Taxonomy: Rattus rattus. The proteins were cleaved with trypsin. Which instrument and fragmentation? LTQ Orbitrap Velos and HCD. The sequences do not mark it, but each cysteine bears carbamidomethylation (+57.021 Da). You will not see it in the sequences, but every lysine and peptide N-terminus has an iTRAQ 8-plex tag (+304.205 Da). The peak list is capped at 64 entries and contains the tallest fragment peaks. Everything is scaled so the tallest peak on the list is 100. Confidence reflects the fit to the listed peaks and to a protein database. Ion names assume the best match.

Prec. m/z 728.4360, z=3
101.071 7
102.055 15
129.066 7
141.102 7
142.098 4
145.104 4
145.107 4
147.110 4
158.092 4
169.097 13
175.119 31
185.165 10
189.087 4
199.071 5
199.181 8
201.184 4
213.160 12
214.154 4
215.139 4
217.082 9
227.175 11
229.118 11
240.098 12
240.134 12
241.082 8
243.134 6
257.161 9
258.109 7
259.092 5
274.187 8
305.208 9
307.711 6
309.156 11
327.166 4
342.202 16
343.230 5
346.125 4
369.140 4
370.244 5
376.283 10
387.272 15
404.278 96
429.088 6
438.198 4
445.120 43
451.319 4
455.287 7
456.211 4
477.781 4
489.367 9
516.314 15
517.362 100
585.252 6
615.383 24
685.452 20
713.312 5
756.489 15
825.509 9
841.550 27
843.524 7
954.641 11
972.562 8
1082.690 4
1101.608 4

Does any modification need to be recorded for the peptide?
None to report.

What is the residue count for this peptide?
The peptide is 17 residues long.

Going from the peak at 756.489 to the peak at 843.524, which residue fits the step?
A difference of 87.035 is observed; it matches serine (S), residue mass 87.032.

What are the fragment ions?
101.07 → immonium Q
102.06 → immonium E
141.10 → internal PA-CO
158.09 → y1-NH3
169.10 → internal PA
175.12 → y1
185.17 → internal LV-CO
189.09 → internal SE-CO
199.07 → internal SE-H2O
199.18 → internal LL-CO
213.16 → internal LV
215.14 → internal EL-CO
217.08 → internal SE
227.18 → internal LL
229.12 → internal VE
240.10 → internal EQ-H2O
240.13 → internal PAA
241.08 → internal EE-H2O
243.13 → internal EL
257.16 → y2-NH3
258.11 → internal EQ
259.09 → internal EE
274.19 → y2
305.21 → cleaved tag
327.17 → internal PAAS
342.20 → internal LVE
346.13 → internal SEE
370.24 → y3-NH3
376.28 → a1
387.27 → y3
404.28 → b1
455.29 → internal LLVE
456.21 → internal PAASE
489.37 → a2
516.31 → y4
517.36 → b2
585.25 → internal PAASEE
615.38 → y5
685.45 → b4
756.49 → b5
825.51 → b6-H2O
841.55 → y7
843.52 → b6
954.64 → y8
972.56 → b7
1082.69 → y9
1101.61 → b8

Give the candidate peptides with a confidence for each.
1. VIPAASEEQLLLVELVR, high, 99%

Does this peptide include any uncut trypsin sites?
Zero.

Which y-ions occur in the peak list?
y1, y2, y3, y4, y5, y7, y8 and y9.

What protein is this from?
DOP1 leucine zipper like protein A (Dop1a, D4A0Y2, Rattus norvegicus), residues 1835 to 1851 (not unique: other genes encoding it, 1).

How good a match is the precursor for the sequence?
Taking 728.4366 as the calculated m/z, the error equals -0.8 ppm.